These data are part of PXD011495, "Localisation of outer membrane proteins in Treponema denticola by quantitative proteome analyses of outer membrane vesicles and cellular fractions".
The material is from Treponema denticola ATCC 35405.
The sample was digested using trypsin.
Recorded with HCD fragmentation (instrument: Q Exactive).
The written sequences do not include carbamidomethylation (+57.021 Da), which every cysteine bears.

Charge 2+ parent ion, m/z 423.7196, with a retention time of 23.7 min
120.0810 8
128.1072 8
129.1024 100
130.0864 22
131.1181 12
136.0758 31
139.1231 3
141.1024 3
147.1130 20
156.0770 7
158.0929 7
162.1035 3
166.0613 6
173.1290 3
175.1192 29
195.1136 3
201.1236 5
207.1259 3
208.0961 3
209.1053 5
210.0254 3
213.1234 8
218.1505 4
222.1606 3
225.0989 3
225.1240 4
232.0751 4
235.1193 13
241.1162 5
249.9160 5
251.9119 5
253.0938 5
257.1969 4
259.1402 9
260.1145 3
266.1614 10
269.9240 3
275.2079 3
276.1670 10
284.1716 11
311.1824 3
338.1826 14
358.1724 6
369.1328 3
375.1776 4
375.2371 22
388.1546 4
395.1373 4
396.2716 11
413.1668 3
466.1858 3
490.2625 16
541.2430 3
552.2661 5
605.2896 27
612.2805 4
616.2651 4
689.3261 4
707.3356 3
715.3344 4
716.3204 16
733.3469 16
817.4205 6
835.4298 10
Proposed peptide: IQDDVTR - 0.99
Mods: none; Chemical formula: C34H59N11O14; Monoisotopic mass: 845.4243 Da; Precursor mass error: +0.4 ppm; Explained intensity: 28%; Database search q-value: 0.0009; Protein: Glycine reductase complex proprotein GrdE2 (grdE-2, Q73KU7); Position in protein: 141-147; Organism: Treponema denticola; Measured neutral mass: 845.425 Da; Order not shown by the fragments: none
Ions assigned: y1-NH3+ = 158.09, y1+ = 175.12, b2-NH3+ = 225.12, y2-NH3+ = 259.14, y2+ = 276.17, y6-H2O++ = 358.17, y3+ = 375.24, y4+ = 490.26, y5+ = 605.29, y6-H2O+ = 715.33, y6-NH3+ = 716.32, y6+ = 733.35